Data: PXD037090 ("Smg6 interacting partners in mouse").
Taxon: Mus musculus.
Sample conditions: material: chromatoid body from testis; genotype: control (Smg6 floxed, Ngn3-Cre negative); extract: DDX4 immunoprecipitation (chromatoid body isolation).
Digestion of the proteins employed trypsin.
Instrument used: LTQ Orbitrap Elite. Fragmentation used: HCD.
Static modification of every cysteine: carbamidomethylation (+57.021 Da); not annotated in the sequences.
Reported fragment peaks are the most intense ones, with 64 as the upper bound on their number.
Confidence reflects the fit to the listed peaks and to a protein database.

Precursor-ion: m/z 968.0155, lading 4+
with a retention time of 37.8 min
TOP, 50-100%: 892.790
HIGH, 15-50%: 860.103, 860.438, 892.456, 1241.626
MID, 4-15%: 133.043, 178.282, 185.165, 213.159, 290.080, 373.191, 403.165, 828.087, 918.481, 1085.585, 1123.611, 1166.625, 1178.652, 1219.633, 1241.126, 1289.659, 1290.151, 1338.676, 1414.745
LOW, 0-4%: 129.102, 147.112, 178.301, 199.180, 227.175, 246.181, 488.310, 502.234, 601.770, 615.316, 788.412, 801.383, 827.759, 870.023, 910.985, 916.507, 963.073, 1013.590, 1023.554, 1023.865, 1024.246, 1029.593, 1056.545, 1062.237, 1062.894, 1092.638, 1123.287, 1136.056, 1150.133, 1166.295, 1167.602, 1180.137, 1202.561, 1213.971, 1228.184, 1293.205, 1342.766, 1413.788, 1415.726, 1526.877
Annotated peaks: y1-H2O at 129.102; imm C(cam) at 133.043; y1 at 147.112; a2 at 185.165; b2 at 213.159; y2 at 246.181; b3 at 373.191; internal LCE at 403.165; y4 at 488.310; b4 at 502.234; b5 at 615.316; y7 at 788.412; b7 at 801.383; y16^2 at 870.023; y8 at 916.507; y18^2 at 963.073; y19^2 at 1013.590; y29^3 at 1023.554; y9 at 1029.593; y31^3 at 1085.585; y21^2 at 1092.638; y32^3 at 1123.287; y22^2 at 1150.133; y33^3 at 1166.295; y33^3+i at 1166.625; y23^2 at 1178.652; y34^3 at 1219.633; y24^2 at 1228.184; y12 at 1342.766; y13 at 1413.788; y14 at 1526.877
Top hit: VLCELADLQDKEVGDGTTSVVIIAAELLKNADELVK, probability 0.99
Modifications: only the fixed ones; Elemental formula: C168H286N42O59S; Theoretical neutral mass: 3868.0391 Da; Error: -1.6 ppm; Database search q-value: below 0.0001; Precursor neutral mass: 3868.033 Da